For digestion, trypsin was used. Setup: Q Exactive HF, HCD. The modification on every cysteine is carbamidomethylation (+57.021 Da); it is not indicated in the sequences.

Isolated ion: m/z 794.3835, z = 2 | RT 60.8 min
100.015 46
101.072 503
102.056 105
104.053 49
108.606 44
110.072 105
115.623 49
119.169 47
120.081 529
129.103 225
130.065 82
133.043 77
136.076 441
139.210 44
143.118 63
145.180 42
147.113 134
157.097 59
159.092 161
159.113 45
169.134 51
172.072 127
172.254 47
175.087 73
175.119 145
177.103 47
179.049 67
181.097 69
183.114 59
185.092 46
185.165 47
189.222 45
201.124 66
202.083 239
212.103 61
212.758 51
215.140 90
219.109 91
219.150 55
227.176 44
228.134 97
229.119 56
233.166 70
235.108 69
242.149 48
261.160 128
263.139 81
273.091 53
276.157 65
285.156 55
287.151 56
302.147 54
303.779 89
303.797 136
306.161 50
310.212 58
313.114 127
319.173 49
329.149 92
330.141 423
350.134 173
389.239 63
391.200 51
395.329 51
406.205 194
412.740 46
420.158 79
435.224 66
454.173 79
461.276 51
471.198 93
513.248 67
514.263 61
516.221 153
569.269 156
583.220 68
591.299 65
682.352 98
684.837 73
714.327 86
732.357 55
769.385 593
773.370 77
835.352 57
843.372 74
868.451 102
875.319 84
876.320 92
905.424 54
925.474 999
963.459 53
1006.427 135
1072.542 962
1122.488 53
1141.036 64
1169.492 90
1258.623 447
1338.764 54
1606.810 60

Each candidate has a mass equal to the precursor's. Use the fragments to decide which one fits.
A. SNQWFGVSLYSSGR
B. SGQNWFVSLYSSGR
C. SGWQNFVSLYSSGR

(A)

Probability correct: 99%
Fragment assignments:
175.119 → y1
319.173 → y3
406.205 → y4
569.269 → y5
682.352 → y6
769.385 → y7
868.451 → y8
925.474 → y9
1072.542 → y10
1258.623 → y11
202.083 → b2
330.141 → b3
516.221 → b4
684.837 → y12-H2O 2+
313.114 → b3-NH3
302.147 → a3
129.103 → int. GV-CO
157.097 → int. GV
183.114 → int. SL-H2O
201.124 → int. SL
391.200 → int. FGVS
101.072 → imm. Q
120.081 → imm. F
136.076 → imm. Y
159.092 → imm. W